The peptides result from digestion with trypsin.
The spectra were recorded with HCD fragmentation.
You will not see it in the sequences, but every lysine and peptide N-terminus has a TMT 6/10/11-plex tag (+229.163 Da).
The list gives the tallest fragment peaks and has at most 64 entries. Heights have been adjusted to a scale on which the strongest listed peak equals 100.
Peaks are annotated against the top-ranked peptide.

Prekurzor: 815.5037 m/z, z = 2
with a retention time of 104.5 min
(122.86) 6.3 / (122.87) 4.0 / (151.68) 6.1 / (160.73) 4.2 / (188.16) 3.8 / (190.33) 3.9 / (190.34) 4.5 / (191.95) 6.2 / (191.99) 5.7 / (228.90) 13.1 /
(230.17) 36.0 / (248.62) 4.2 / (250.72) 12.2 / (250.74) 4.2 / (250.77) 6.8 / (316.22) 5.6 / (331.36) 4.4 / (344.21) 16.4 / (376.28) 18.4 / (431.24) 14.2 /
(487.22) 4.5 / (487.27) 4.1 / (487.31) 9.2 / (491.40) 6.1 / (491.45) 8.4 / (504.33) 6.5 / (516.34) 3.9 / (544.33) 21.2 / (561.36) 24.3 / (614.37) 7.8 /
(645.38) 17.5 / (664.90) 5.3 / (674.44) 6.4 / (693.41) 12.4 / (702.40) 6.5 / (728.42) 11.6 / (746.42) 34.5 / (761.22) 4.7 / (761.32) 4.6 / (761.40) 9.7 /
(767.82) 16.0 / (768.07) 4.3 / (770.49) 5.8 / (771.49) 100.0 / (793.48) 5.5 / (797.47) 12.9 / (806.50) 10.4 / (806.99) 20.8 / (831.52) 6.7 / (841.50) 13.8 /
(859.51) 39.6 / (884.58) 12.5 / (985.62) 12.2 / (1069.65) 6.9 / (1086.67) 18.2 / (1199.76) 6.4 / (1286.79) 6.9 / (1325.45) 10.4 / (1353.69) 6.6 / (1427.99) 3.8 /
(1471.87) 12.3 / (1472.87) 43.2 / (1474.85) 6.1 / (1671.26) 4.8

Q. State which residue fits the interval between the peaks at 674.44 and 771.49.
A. The separation is 97.05, consistent with proline (P) at residue mass 97.05.

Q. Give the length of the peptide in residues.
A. It contains 12 residues.

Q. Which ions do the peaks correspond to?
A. 376.28: y1 | 504.33: y3 | 561.36: y4 | 674.44: y5 | 771.49: y6 | 884.58: y7 | 985.62: y8 | 1086.67: y9 | 1199.76: y10 | 1286.79: y11 | 344.21: b1 | 431.24: b2 | 544.33: b3 | 645.38: b4 | 746.42: b5 | 859.51: b6 | 1069.65: b8 | 487.31: y3-17 | 728.42: b5-18 | 841.50: b6-18 | 316.22: a1 | 516.34: a3 | 831.52: a6 | 806.50: prec-18^2+ | 806.99: prec-17^2+ | 230.17: cleaved tag

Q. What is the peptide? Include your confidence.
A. NSLTTLPIGGAK
How sure: secure

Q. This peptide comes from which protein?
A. Glutamate dehydrogenase (CYJ91_09290, A0AAP8J0I6), residues 118 to 129; number of other genes with the same peptide: 2.